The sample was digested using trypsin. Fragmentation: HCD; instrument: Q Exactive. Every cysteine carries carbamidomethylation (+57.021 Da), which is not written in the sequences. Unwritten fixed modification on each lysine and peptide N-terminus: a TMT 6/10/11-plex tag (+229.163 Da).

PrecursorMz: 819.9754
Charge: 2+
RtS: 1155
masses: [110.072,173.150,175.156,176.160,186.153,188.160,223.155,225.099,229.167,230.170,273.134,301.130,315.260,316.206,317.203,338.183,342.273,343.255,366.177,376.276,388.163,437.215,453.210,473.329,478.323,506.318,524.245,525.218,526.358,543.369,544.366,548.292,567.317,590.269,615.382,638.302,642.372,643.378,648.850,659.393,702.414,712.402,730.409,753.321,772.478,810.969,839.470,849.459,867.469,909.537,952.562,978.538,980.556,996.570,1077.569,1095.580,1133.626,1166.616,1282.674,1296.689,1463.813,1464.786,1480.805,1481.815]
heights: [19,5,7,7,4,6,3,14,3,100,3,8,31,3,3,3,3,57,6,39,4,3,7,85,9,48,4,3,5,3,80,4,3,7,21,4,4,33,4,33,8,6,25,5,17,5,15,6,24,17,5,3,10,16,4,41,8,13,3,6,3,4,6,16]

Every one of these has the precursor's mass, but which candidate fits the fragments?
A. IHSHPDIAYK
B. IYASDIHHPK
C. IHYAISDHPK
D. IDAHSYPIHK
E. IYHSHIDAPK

The answer is IYHSHIDAPK, option E. Tally of matched b and y ions: 4 for A, 9 for B, 8 for C, 4 for D and 20 for E.

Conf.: very high
Peak annotations: 230.170 cleaved tag, 473.329 y2, 544.366 y3, 343.255 b1, 506.318 b2, 1095.580 b7, 376.276 y1, 659.393 y4, 643.378 b3, 315.260 a1, 730.409 b4, 867.469 b5, 615.382 a3, 110.072 imm. H, 772.478 y5, 909.537 y6, 996.570 y7, 839.470 a5, 225.099 internal HS, 1166.616 b8, 980.556 b6, 478.323 a2, 301.130 internal YH, 1133.626 y8, 702.414 a4, 453.210 internal SHID, 1296.689 y9, 712.402 b4-H2O, 366.177 internal HID, 849.459 b5-H2O, 526.358 y3-H2O, 952.562 a6, 810.969 precursor-H2O++, 388.163 internal YHS, 648.850 y9++, 1077.569 b7-H2O, 548.292 b7++, 642.372 y4-NH3, 338.183 internal SHI, 567.317 y8++, 437.215 internal HIDA, 525.218 internal YHSH, 273.134 internal YH-CO